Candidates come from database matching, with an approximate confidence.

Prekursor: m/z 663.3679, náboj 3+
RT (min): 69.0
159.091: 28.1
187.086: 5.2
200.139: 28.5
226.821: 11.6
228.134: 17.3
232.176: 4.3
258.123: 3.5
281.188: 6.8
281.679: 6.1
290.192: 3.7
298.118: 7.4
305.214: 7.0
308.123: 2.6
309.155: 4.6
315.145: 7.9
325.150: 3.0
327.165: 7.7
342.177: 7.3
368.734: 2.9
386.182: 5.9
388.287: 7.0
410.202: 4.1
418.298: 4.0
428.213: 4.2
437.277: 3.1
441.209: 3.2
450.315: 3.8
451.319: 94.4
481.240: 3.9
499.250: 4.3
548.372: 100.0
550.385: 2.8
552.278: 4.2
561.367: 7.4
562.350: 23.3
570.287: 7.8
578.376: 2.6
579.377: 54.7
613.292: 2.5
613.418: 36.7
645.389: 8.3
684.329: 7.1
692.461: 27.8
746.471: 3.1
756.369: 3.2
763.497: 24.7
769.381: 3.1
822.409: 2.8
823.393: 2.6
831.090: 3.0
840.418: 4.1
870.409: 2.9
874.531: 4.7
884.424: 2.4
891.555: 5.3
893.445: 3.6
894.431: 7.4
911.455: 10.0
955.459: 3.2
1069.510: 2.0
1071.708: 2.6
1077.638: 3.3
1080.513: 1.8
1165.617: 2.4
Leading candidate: NINPTQTAAWQALQK[+304.2071] (0.99)
Molecular formula: C82[13C]7H143N23[15N]2O26; Precursor error: +0.4 ppm; Intensity explained: 63%; Bond coverage: 10 of 14; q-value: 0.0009; Observed mass: 1987.082 Da; Residues the ladder does not order: N1-I2, P4-T7
Annotation:
159.091: 28.1 (imm. W)
187.086: 5.2 (?)
200.139: 28.5 (a2)
226.821: 11.6 (?)
228.134: 17.3 (b2)
232.176: 4.3 (?)
258.123: 3.5 (int AW)
281.188: 6.8 (?)
281.679: 6.1 (y2-NH3++)
290.192: 3.7 (y2++)
298.118: 7.4 (?)
305.214: 7.0 (intact tag)
308.123: 2.6 (?)
309.155: 4.6 (int PTQ-H2O)
315.145: 7.9 (int WQ)
325.150: 3.0 (b3-NH3)
327.165: 7.7 (int PTQ)
342.177: 7.3 (b3)
368.734: 2.9 (?)
386.182: 5.9 (int AWQ)
388.287: 7.0 (?)
410.202: 4.1 (?)
418.298: 4.0 (?)
428.213: 4.2 (int PTQT)
437.277: 3.1 (?)
441.209: 3.2 (int NPTQ)
450.315: 3.8 (?)
451.319: 94.4 (y1)
481.240: 3.9 (?)
499.250: 4.3 (int PTQTA)
548.372: 100.0 (?)
550.385: 2.8 (?)
552.278: 4.2 (?)
561.367: 7.4 (y2-H2O)
562.350: 23.3 (y2-NH3)
570.287: 7.8 (int PTQTAA)
578.376: 2.6 (?)
579.377: 54.7 (y2)
613.292: 2.5 (?)
613.418: 36.7 (?)
645.389: 8.3 (?)
684.329: 7.1 (?)
692.461: 27.8 (y3)
746.471: 3.1 (y4-NH3)
756.369: 3.2 (?)
763.497: 24.7 (y4)
769.381: 3.1 (b7)
822.409: 2.8 (b8-H2O)
823.393: 2.6 (b8-NH3)
831.090: 3.0 (?)
840.418: 4.1 (b8)
870.409: 2.9 (?)
874.531: 4.7 (y5-NH3)
884.424: 2.4 (?)
891.555: 5.3 (y5)
893.445: 3.6 (b9-H2O)
894.431: 7.4 (b9-NH3)
911.455: 10.0 (b9)
955.459: 3.2 (?)
1069.510: 2.0 (?)
1071.708: 2.6 (?)
1077.638: 3.3 (y6)
1080.513: 1.8 (b10-NH3)
1165.617: 2.4 (?)

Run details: The digestion used trypsin. Mass spectrometer: Orbitrap Fusion Lumos.